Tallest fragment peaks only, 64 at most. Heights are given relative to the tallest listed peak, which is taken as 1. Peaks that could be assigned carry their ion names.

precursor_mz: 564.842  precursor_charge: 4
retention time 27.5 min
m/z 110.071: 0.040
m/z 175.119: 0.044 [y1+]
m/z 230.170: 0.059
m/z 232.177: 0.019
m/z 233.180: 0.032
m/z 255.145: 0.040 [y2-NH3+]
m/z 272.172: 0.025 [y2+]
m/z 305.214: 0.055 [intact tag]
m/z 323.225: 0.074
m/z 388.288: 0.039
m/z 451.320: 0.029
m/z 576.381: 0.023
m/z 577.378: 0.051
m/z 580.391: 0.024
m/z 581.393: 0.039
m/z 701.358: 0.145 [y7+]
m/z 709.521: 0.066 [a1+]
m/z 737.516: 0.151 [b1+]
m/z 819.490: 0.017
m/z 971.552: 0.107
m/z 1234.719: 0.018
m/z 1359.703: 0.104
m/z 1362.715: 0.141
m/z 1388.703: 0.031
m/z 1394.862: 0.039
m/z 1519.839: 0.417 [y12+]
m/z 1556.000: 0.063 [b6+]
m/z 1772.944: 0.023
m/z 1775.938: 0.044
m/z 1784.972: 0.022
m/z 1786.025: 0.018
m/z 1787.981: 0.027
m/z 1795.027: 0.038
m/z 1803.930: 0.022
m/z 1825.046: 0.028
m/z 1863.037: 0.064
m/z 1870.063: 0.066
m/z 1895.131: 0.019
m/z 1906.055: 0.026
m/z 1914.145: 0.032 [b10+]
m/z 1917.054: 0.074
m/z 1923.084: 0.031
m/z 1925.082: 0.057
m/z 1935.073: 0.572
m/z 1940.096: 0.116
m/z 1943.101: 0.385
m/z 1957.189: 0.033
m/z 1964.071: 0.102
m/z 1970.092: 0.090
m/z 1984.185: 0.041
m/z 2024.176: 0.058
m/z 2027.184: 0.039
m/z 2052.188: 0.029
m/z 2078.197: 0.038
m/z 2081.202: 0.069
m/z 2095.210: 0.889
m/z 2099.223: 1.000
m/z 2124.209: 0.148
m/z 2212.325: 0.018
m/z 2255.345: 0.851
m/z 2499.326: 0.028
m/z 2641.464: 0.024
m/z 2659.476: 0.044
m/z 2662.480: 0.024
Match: (+304.21)-K(+304.21)PTSTK(+304.21)PSSSAPR, probability 90%
Molecular formula: C80[13C]21H173N21[15N]6O29 | Theoretical neutral mass: 2255.3419 Da | Share of listed intensity explained: 15% | Cleavages seen: 5 of 12 | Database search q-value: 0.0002 | Protein match: Microtubule-associated protein 4 (Map4, Q5M7W5) | Residues: 881-893 | Protein's organism: Rattus norvegicus | Neutral mass: 2255.339 Da | Order not shown by the fragments: P2-K6, P7-S10

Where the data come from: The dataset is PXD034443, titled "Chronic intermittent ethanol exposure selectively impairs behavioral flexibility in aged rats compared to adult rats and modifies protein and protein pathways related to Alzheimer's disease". Taxonomy: Rattus norvegicus. Digestion was done with trypsin. Run on Q Exactive HF.